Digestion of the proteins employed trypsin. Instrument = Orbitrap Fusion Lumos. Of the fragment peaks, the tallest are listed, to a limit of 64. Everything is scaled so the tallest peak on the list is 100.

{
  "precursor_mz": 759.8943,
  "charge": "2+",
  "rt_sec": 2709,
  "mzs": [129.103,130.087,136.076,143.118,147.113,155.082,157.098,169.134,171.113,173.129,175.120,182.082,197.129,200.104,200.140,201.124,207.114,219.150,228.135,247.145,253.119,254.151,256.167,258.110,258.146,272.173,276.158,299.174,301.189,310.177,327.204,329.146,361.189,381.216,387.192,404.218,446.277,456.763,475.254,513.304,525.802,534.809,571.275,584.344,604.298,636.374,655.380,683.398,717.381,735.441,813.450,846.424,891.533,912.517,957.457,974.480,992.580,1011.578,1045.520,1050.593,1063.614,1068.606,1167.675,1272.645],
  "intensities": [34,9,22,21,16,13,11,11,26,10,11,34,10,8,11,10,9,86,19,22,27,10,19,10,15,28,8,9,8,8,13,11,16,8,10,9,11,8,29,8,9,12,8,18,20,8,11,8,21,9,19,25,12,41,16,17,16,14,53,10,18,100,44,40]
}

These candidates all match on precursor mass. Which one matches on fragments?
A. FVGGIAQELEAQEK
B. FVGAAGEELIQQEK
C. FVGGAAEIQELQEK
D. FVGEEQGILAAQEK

A - FVGGIAQELEAQEK. b and y ions matched in the spectrum: 12 for A, 5 for B, 6 for C and 6 for D.

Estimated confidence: 99%
Ion assignments: 129.103 y1-H2O+, 130.087 y1-NH3+, 147.113 y1+, 219.150 a2+, 228.135 internal-GGI, 247.145 b2+, 258.146 y2-H2O+, 276.158 y2+, 299.174 internal-GGIA, 327.204 internal-VGGI, 329.146 internal-AQE, 361.189 b4+, 387.192 y3-NH3+, 404.218 y3+, 475.254 y4+, 604.298 y5+, 717.381 y6+, 846.424 y7+, 957.457 y8-NH3+, 974.480 y8+, 1045.520 y9+, 1272.645 y12+